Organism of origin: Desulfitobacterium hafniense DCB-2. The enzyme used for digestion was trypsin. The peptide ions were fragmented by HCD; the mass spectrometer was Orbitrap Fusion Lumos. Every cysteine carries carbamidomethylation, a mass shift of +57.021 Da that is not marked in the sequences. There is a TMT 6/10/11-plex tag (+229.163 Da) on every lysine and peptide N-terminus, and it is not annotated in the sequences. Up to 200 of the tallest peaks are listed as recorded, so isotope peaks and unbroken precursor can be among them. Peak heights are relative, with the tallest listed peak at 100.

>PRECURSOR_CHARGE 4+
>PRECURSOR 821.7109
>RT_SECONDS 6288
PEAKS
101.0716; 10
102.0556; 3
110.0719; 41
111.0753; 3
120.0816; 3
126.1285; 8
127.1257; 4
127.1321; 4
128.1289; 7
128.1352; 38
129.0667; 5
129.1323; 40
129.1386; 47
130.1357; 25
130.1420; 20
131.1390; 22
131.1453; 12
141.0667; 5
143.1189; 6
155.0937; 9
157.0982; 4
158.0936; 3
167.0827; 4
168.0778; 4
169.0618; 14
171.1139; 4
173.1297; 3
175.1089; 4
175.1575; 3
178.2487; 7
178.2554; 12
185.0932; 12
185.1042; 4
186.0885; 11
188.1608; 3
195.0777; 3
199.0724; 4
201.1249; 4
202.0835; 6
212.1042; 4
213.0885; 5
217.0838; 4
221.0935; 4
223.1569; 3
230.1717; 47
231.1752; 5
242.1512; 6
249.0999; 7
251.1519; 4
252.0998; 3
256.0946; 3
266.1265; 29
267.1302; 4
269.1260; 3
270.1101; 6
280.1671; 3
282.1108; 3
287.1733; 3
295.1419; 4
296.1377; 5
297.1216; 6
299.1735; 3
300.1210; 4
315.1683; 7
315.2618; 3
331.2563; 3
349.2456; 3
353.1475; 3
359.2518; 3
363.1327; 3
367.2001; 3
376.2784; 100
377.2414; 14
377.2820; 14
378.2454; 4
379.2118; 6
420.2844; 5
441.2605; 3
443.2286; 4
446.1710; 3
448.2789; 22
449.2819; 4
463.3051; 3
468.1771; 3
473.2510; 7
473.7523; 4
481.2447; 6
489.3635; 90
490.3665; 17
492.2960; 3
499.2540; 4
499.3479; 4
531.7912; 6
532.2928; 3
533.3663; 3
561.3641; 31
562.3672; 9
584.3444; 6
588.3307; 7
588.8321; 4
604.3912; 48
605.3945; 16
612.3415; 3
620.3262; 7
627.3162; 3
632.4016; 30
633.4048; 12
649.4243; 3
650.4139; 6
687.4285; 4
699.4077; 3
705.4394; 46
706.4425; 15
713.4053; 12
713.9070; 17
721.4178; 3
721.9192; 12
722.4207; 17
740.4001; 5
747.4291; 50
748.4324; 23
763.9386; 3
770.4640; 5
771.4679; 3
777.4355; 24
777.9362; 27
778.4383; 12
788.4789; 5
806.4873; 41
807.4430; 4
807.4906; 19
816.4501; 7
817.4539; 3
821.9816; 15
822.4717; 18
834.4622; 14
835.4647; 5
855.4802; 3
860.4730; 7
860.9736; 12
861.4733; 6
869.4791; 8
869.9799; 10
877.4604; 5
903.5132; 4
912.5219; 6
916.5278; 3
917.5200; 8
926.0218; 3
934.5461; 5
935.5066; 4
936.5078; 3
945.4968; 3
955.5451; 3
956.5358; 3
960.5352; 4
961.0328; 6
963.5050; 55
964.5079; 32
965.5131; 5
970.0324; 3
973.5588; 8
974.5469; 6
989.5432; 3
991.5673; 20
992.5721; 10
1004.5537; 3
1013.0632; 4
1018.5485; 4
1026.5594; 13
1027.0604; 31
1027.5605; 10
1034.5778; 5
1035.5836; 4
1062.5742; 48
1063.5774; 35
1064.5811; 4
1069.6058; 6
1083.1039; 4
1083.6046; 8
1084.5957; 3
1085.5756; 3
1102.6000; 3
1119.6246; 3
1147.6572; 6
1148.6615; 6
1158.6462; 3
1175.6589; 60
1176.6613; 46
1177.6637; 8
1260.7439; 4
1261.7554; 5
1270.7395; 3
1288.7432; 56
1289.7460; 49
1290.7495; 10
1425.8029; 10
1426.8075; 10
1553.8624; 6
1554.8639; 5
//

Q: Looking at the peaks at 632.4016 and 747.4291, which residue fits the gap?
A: Between the peaks lies a gap of 115.0275, matching asparagine (N) with deamidation, for which the residue mass is 115.0269.

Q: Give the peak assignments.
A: 376.28 (y1); 489.36 (y2); 604.39 (y3); 705.44 (y4); 806.49 (y5); 934.55 (y6); 991.57 (y7); 1119.62 (y8); 377.24 (b1); 448.28 (b2); 561.36 (b3); 632.40 (b4); 747.43 (b5); 834.46 (b6); 963.51 (b7); 1062.57 (b8); 1175.66 (b9); 1288.74 (b10); 1425.80 (b11); 713.41 (b11++); 1553.86 (b12); 777.44 (b12++); 869.48 (b14++); 926.02 (b15++); 1026.56 (b18++); 1083.10 (b19++); 359.25 (y1-NH3); 687.43 (y4-H2O); 788.48 (y5-H2O); 916.53 (y6-H2O); 917.52 (y6-NH3); 973.56 (y7-H2O); 974.55 (y7-NH3); 1102.60 (y8-NH3); 816.45 (b6-H2O); 945.50 (b7-H2O); 1270.74 (b10-H2O); 860.47 (b14-H2O++); 960.54 (b16-H2O++); 961.03 (b16-NH3++); 989.54 (b17-NH3++); 349.25 (a1); 420.28 (a2); 533.37 (a3); 935.51 (a7); 1034.58 (a8); 1147.66 (a9); 1260.74 (a10); 143.12 (int. GL-CO); 157.10 (int. PS-CO); 158.09 (int. QG-CO); 167.08 (int. PS-H2O); 171.11 (int. GL); 173.13 (int. SI-CO); 185.09 (int. PS); 186.09 (int. QG); 199.07 (int. SE-H2O); 201.12 (int. SI); 202.08 (int. SGG); 217.08 (int. SE); 223.16 (int. IH-CO); 242.15 (int. LQ); 251.15 (int. IH); 266.13 (int. HQ); 299.17 (int. GLQ); 315.17 (int. ISGG); 379.21 (int. IHQ); 463.31 (int. VLIH); 492.30 (int. LIHQ); 499.25 (int. PSISGG); 101.07 (Q immonium); 102.06 (E immonium); 110.07 (H immonium); 120.08 (F immonium); 230.17 (cleaved tag); 126.13 (tag reporter); 127.13 (tag reporter); 127.13 (tag reporter); 128.13 (tag reporter); 128.14 (tag reporter); 129.13 (tag reporter); 129.14 (tag reporter); 130.14 (tag reporter); 130.14 (tag reporter); 131.14 (tag reporter); 131.15 (tag reporter); 111.08 (H immonium isotope); 231.18 (cleaved tag isotope); 267.13 (int. HQ isotope); 377.28 (y1 isotope); 378.25 (b1 isotope); 449.28 (b2 isotope); 490.37 (y2 isotope); 562.37 (b3 isotope); 605.39 (y3 isotope); 633.40 (b4 isotope); 706.44 (y4 isotope); 713.91 (b11++ isotope); 748.43 (b5 isotope); 777.94 (b12++ isotope); 778.44 (b12++ 2nd isotope); 807.49 (y5 isotope); 817.45 (b6-H2O isotope); 835.46 (b6 isotope); 860.97 (b14-H2O++ isotope); 861.47 (b14-H2O++ 2nd isotope); 869.98 (b14++ isotope); 936.51 (a7 isotope); 964.51 (b7 isotope); 965.51 (b7 2nd isotope); 992.57 (y7 isotope); 1035.58 (a8 isotope); 1063.58 (b8 isotope); 1064.58 (b8 2nd isotope); 1083.60 (b19++ isotope); 1148.66 (a9 isotope); 1176.66 (b9 isotope); 1177.66 (b9 2nd isotope); 1261.76 (a10 isotope); 1289.75 (b10 isotope); 1290.75 (b10 2nd isotope); 1426.81 (b11 isotope); 1554.86 (b12 isotope)

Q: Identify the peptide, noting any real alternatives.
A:
1. FALAN[Deamidated]SEVLIHQPSISGGLQGQTTDIK 0.99

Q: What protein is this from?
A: ATP-dependent Clp protease proteolytic subunit 1 (clpP1, Q250C6), residues 114 to 140.

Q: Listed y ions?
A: y1, y2, y3, y4, y5, y6, y7 and y8.